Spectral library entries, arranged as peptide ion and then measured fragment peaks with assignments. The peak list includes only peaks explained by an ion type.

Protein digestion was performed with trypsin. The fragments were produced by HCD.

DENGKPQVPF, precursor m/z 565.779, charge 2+
102.055	0.038 immonium E
120.081	0.043 immonium F
166.087	0.018 y1
217.082	0.185 a2
245.077	0.098 b2
263.139	1.000 y2
300.167	0.032 internal NGK
325.187	0.195 internal PQV
359.121	0.034 b3
362.208	0.033 y3
416.142	0.042 b4
453.281	0.038 internal KPQV
527.211	0.031 b5-NH3
587.319	0.025 y5
752.322	0.014 b7-NH3
769.349	0.049 b7
840.420	0.057 a8
851.391	0.026 b8-NH3
868.412	0.082 b8
Match probability: 99%

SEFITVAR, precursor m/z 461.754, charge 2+
102.055	0.051 immonium E
112.087	0.016 immonium R-NH3
120.081	0.673 immonium F
157.108	0.015 y1-H2O
158.093	0.061 y1-NH3
173.129	0.036 internal TV-CO
175.119	0.284 y1
189.087	0.852 a2
197.129	0.020 internal IT-H2O
199.071	0.020 b2-H2O
201.123	0.045 internal TV
215.139	0.019 internal IT
217.082	0.777 b2
229.130	0.116 y2-NH3
233.165	0.296 internal FI-CO
246.156	0.070 y2
261.160	0.054 internal FI
272.160	0.024 internal TVA
280.183	0.019 y5++
296.197	0.025 internal ITV-H2O
314.207	0.017 internal ITV
328.198	0.042 y3-NH3
344.197	0.053 internal FIT-H2O
344.712	0.021 y6-H2O++
345.225	0.113 y3
346.140	0.014 b3-H2O
362.208	0.039 internal FIT
364.151	0.143 b3
428.261	0.030 y4-H2O
429.246	0.054 y4-NH3
446.273	1.000 y4
541.349	0.027 y5-H2O
559.357	0.624 y5
688.417	0.030 y6-H2O
689.402	0.022 y6-NH3
706.425	0.992 y6
817.458	0.028 y7-H2O
Match probability: 99%

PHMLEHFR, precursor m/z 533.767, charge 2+
104.053	0.011 immonium M
110.071	0.590 immonium H
120.081	0.033 immonium F
158.093	0.015 y1-NH3
175.119	0.145 y1
207.124	0.187 a2
217.108	0.020 b2-H2O
235.119	0.712 b2
241.112	0.039 internal HM-CO
267.109	0.020 internal EH
269.107	0.122 internal HM
285.135	0.016 internal HF
305.161	0.019 y2-NH3
322.188	0.049 y2
366.160	0.068 b3
380.193	0.023 internal LEH
382.193	0.020 internal HML
416.711	0.024 y6++
442.220	0.045 y3-NH3
459.247	0.158 y3
476.235	0.024 y7-H2O++
476.727	0.021 y7-NH3++
485.240	0.437 y7++
511.234	0.050 internal HMLE
524.761	0.019 prec-H2O++
571.263	0.012 y4-NH3
588.290	0.139 y4
684.347	0.030 y5-NH3
701.373	0.467 y5
814.401	0.011 y6-H2O
815.385	0.068 y6-NH3
832.414	1.000 y6
952.449	0.012 y7-NH3
969.474	0.138 y7
Match probability: 99%